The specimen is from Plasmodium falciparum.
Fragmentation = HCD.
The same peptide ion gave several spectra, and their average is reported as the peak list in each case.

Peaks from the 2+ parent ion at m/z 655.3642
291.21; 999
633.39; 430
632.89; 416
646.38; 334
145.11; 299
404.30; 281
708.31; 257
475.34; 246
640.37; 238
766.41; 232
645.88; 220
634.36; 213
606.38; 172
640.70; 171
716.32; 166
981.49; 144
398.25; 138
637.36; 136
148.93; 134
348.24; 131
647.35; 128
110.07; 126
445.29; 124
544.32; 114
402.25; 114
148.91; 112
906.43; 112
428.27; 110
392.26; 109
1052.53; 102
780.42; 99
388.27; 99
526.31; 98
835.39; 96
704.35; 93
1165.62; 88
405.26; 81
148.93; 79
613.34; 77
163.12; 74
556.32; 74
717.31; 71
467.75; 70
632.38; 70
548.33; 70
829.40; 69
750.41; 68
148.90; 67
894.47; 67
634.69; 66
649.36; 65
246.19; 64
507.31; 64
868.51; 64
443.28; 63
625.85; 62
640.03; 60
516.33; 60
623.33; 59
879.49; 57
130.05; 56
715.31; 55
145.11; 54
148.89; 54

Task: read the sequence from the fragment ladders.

The precursor's neutral mass is 1308.714 Da, given m/z 655.3642 and charge 2+.

y-ion series, C-terminus onward, starting at 19.018 (water plus a proton):
y1 291.21: +272.19 = K(+144.10)
y2 404.30: +113.09 = L/I
y3 475.34: +71.04 = A
y4 606.38: +131.04 = M
y ion 766.41: +160.03 = a gap, perhaps C + G
y ion 894.47: +128.06 = Q
y ion 981.49: +87.02 = S
y ion 1052.53: +71.04 = A
Taking the last y ion from MH+ leaves 257.19 = L/I with the terminal +144.10

b-ion series, N-terminus onward, starting at 1.007 (a proton):
b ion 544.32: +543.31 = a stretch that the mass alone does not identify
b ion 704.35: +160.03 = a gap, perhaps C + G
b ion 835.39: +131.04 = M
b ion 906.43: +71.04 = A
The whole peptide (MH+ - H2O) lies 385.28 above the last b ion, matching a gap, perhaps K(+144.10) + L/I

From these steps alone: (itraq4)-LASQ[gap 160.03]MALK(itraq4). Leu and Ile weigh the same, so both are written L.

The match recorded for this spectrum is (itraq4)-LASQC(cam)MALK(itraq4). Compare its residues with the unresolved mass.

160.03 Da is C(cam), whose residues add up to 160.031.
Whole peptide: calculated 1308.714 Da, measured 1308.714.

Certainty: 99%
Peak assignments: {"145.11": "tag ion", "291.21": "y1", "388.27": "a3", "398.25": "b3-18", "404.30": "y2", "475.34": "y3", "516.33": "a4", "526.31": "b4-18", "544.32": "b4", "606.38": "y4", "704.35": "b5", "766.41": "y5", "835.39": "b6", "894.47": "y6", "906.43": "b7", "981.49": "y7", "1052.53": "y8"}